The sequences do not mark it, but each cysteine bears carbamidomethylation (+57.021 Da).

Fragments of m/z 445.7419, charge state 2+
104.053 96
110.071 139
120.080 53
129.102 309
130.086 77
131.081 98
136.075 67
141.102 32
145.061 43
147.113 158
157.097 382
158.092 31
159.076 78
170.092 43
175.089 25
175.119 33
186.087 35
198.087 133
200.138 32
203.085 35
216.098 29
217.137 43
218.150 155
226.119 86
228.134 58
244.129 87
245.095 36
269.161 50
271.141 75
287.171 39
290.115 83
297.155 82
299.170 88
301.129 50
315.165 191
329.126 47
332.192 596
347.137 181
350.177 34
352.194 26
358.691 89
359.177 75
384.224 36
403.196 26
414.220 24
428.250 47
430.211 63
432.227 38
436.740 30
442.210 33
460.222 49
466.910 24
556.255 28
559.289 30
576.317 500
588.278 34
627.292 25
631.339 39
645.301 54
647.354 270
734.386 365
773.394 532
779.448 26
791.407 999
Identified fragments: immonium M 104.05 | a2+ 129.10 | y1-NH3+ 130.09 | internal-SA-CO 131.08 | internal-GS 145.06 | y1+ 147.11 | b2+ 157.10 | internal-NA-CO 158.09 | internal-SA 159.08 | internal-AM-CO 175.09 | internal-NA 186.09 | internal-GSA-H2O 198.09 | y2-H2O+ 200.14 | internal-AM 203.09 | internal-GSA 216.10 | y2+ 218.15 | b3-H2O+ 226.12 | internal-IN 228.13 | b3+ 244.13 | a4+ 287.17 | internal-SAM 290.12 | b4-H2O+ 297.16 | internal-INA 299.17 | b4+ 315.17 | y3+ 332.19 | internal-GSAM 347.14 | y7-H2O++ 358.69 | internal-MIN 359.18 | y4-NH3+ 428.25 | internal-AMIN 430.21 | parent-H2O++ 436.74 | b6+ 559.29 | y5+ 576.32 | y6+ 647.35 | y7+ 734.39 | y8-H2O+ 773.39 | y8+ 791.41
Matches:
1. VGSAMINAK [firm, 99%]
Mods: none
Calculated mass: 889.4691 Da
Mass error: +0.1 ppm
Intensity explained: 84%
Bonds covered: 7 of 8
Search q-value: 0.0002
Precursor neutral mass: 889.469 Da

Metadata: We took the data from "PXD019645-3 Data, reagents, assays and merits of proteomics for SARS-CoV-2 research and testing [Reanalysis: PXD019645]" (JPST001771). Sample details: material: cells. Peptides were produced with trypsin as the protease. The data come from Orbitrap Fusion Lumos.